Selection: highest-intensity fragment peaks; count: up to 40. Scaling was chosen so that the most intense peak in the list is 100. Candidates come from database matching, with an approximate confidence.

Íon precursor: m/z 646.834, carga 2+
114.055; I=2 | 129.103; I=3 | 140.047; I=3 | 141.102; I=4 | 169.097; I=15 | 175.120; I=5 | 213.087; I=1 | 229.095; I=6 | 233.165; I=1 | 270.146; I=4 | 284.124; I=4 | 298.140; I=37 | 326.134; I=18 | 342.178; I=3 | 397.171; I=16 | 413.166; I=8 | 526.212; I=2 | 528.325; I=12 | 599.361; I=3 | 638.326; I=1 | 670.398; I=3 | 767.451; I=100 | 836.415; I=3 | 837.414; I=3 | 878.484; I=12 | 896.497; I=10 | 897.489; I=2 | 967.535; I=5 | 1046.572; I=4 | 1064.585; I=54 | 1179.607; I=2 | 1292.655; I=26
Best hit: (+42.01)-ADPAEPAAPQKR
Confidence: very strong, 99%
Runners-up: none found
Theoretical neutral mass: 1291.6521 Da; Explained intensity: 93%; Bond coverage: 9 of 11; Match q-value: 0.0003; Source protein: Nascent polypeptide-associated complex subunit alpha-like UBA domain-containing protein (NEMVEDRAFT_v1g89885, A7RQK2); Location: 2-13; Protein's organism: Nematostella vectensis
Fragment matches:
- 175.12: y1
- 528.33: y4
- 599.36: y5
- 670.40: y6
- 767.45: y7
- 896.50: y8
- 967.54: y9
- 1064.59: y10
- 1179.61: y11
- 114.06: b1
- 326.13: b3
- 397.17: b4
- 526.21: b5
- 878.48: y8-H2O
- 1046.57: y10-H2O
- 298.14: a3
- 638.33: prec-NH3++
- 1292.66: prec
- 141.10: PA-CO internal
- 169.10: PA internal
- 213.09: DP internal
- 284.12: DPA internal
- 413.17: DPAE internal

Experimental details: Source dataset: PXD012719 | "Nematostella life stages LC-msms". organism=Nematostella vectensis. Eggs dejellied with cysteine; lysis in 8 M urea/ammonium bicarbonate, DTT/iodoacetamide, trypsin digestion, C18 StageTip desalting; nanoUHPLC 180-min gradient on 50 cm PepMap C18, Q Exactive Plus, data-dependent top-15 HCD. The peptides come from proteins digested with trypsin. Fragment peaks have been charge-reduced to 1+ wherever their charge could be determined.